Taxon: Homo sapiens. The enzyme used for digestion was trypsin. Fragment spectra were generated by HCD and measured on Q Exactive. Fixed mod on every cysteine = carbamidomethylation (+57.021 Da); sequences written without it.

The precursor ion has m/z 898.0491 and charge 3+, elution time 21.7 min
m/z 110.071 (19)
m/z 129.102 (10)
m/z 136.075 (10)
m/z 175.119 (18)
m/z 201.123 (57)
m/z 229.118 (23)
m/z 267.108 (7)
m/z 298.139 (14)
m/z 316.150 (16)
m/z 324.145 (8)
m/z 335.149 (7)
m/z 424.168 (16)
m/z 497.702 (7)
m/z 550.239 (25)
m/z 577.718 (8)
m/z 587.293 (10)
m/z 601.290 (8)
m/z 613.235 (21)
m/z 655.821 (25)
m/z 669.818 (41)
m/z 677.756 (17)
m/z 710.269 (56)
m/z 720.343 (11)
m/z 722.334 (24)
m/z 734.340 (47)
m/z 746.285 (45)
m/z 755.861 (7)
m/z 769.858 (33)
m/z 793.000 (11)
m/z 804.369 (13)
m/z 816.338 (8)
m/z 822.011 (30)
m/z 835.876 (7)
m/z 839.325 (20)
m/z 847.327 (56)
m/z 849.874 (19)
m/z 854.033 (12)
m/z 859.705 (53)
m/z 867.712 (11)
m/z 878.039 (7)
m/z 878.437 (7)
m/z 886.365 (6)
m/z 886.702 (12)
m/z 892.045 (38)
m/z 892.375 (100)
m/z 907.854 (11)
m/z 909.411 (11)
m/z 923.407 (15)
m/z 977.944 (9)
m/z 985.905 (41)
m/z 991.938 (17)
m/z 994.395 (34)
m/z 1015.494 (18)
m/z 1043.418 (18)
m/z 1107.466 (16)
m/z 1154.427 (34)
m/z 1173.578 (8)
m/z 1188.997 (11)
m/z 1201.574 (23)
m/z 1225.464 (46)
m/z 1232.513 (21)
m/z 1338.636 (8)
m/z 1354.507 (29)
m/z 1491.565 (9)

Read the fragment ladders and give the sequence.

The neutral mass calculated from the precursor m/z 898.0491 and charge 3+ is 2691.125 Da.

y ladder, starting at 19.018 for water plus a proton, read from the C-terminus:
y1 175.119: +156.101 = R
y2 335.149: +160.030 = C(+57.02)
y4 550.239: +215.090 = a gap that may be N + T, or Q + S (this step gives no order)
y5 710.269: +160.030 = C(+57.02)
y6 847.327: +137.058 = H
y7 994.395: +147.068 = F
y8 1154.427: +160.032 = C(+57.02)
y9 1225.464: +71.037 = A
y10 1354.507: +129.043 = E
y11 1491.565: +137.058 = H
End of the y ladder to MH+: 1200.57 = a gap, left open

b ions read from the N-terminal end; the starting point is a proton (1.007):
b2 229.118: +228.111 = a gap that may be D + L/I, or E + V, or M + P (this step gives no order)
b3 316.150: +87.032 = S
b 722.334: +406.184 = a gap, left open
b 878.437: +156.103 = R
b 1015.494: +137.057 = H
b 1201.574: +186.080 = W
b 1338.636: +137.062 = H

From these steps alone: [gap 228.111]S[gap 406.184]RHWHEACFHC[gap 215.090]CR.

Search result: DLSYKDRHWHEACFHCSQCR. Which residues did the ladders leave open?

228.111 Da is DL, whose residues add up to 228.111.
406.184 Da is YKD, whose residues add up to 406.185.
215.090 Da is SQ, whose residues add up to 215.091.
Total: 2691.128 Da calculated, 2691.125 Da from the precursor.

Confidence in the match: 99%
Assignments:
110.071 imm(H)
136.075 imm(Y)
175.119 y1
201.123 a2
229.118 b2
267.108 y4-NH3++
298.139 b3-H2O
316.150 b3
324.145 internal HW
335.149 y2
424.168 y6++
497.702 y7++
550.239 y4
577.718 y8++
601.290 b9++
613.235 y9++
669.818 b10++
677.756 y10++
710.269 y5
722.334 b6
734.340 b11++
746.285 y11++
769.858 b12++
793.000 y17+++
822.011 y18+++
839.325 y12++
847.327 y6
849.874 b13++
859.705 y19+++
878.437 b7
892.045 parent-H2O+++
892.375 parent-NH3+++
907.854 y13++
923.407 b14++
985.905 y14++
991.938 b15++
994.395 y7
1015.494 b8
1043.418 y15++
1107.466 y16++
1154.427 y8
1173.578 a9
1188.997 y17++
1201.574 b9
1225.464 y9
1232.513 y18++
1338.636 b10
1354.507 y10
1491.565 y11